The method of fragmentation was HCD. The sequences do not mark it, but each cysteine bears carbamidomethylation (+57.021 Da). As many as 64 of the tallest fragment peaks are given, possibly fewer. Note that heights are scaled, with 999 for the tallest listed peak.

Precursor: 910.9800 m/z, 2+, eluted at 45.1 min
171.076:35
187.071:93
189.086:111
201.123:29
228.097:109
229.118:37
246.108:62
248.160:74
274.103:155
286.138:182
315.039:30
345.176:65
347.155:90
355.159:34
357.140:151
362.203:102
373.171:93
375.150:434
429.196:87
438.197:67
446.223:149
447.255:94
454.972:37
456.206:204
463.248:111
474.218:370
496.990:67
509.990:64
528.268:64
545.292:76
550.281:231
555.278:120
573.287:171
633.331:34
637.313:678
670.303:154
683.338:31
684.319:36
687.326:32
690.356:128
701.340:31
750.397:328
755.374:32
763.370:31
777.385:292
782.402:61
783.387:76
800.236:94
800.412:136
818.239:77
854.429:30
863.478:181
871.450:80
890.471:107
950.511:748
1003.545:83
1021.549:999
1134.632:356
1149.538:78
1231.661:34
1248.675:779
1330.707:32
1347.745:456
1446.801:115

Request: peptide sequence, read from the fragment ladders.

A neutral mass of 1819.945 Da follows from the precursor at m/z 910.9800 with charge 2+.

The y ions, taken from the C-terminus, build up from water plus a proton (19.018):
y2 248.160: +229.142 = tentatively K + T, order unknown
y3 362.203: +114.043 = N
y4 463.248: +101.045 = T
y5 550.281: +87.033 = S
y6 637.313: +87.032 = S
y7 750.397: +113.084 = L/I
y8 863.478: +113.081 = L/I
y9 950.511: +87.033 = S
y10 1021.549: +71.038 = A
y11 1134.632: +113.083 = L/I
y12 1248.675: +114.043 = N
y13 1347.745: +99.070 = V
y14 1446.801: +99.056 = V
What is left from the last y ion to MH+: 374.15 = a stretch that the mass alone does not identify

b ladder, starting at 1.007 for a proton, read from the N-terminus:
b2 189.086: +188.079 = tentatively G + M, or S + T, order unknown
b3 246.108: +57.022 = G
b4 375.150: +129.042 = E
b5 474.218: +99.068 = V
b6 573.287: +99.069 = V
b7 687.326: +114.039 = N
b8 800.412: +113.086 = L/I
b9 871.450: +71.038 = A

That gives (188.079 Da)GEVVNLASLLSSTN(229.142 Da); these steps do not settle the rest. I and L are not distinguished.

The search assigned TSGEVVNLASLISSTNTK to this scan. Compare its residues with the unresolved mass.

Gap 188.079 -> TS (188.080)
Gap 229.142 -> TK (229.143)
Peptide mass: 1819.953 Da (calculated).

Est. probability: 0.99
Peak identities: 171.076 is b2-H2O, 187.071 is internal-GE, 189.086 is b2, 201.123 is internal-SL, 228.097 is b3-H2O, 229.118 is internal-EV, 246.108 is b3, 248.160 is y2, 274.103 is internal-SGE, 286.138 is internal-GEV, 345.176 is y3-NH3, 347.155 is a4, 357.140 is b4-H2O, 362.203 is y3, 373.171 is internal-SGEV, 375.150 is b4, 446.223 is y4-NH3, 456.206 is b5-H2O, 463.248 is y4, 474.218 is b5, 545.292 is a6, 550.281 is y5, 555.278 is b6-H2O, 573.287 is b6, 637.313 is y6, 670.303 is b7-NH3, 687.326 is b7, 750.397 is y7, 782.402 is b8-H2O, 783.387 is b8-NH3, 800.412 is b8, 854.429 is b9-NH3, 863.478 is y8, 871.450 is b9, 950.511 is y9, 1003.545 is y10-H2O, 1021.549 is y10, 1134.632 is y11, 1248.675 is y12, 1330.707 is y13-NH3, 1347.745 is y13, 1446.801 is y14